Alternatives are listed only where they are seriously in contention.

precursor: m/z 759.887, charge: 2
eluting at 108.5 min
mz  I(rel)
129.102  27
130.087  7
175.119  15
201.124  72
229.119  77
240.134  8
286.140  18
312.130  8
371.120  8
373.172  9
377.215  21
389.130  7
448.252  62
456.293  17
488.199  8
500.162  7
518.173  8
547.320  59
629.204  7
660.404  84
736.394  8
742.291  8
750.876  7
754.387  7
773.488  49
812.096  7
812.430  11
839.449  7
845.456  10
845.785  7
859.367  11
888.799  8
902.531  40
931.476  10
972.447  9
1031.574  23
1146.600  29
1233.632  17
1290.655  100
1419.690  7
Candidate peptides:
1. VEGSDEEIIVATTR (very high)
Formula: C63H107N17O26 | Monoisotopic mass: 1517.7573 Da | Cleavages seen: 12 of 13 | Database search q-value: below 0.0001
Explained peaks: {"y1": 175.119, "a2": 201.124, "b2": 229.119, "b3": 286.140, "b4": 373.172, "y3": 377.215, "int. EGSD": 389.130, "y4": 448.252, "b5": 488.199, "y5": 547.320, "y6": 660.404, "p-H2O++": 750.876, "y7": 773.488, "b8": 859.367, "y8": 902.531, "b9": 972.447, "y9": 1031.574, "y10": 1146.600, "y11": 1233.632, "y12": 1290.655, "y13": 1419.690}

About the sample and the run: The sample was prepared from Drosophila melanogaster. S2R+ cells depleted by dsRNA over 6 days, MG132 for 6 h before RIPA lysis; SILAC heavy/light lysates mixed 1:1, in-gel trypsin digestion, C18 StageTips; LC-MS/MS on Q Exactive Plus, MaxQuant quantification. Sample details: strain: S2R+; material: cells; genotype: control knockdown (lacZ dsRNA). Proteins were subjected to digestion with trypsin. Instrument and fragmentation method: Q Exactive Plus, HCD.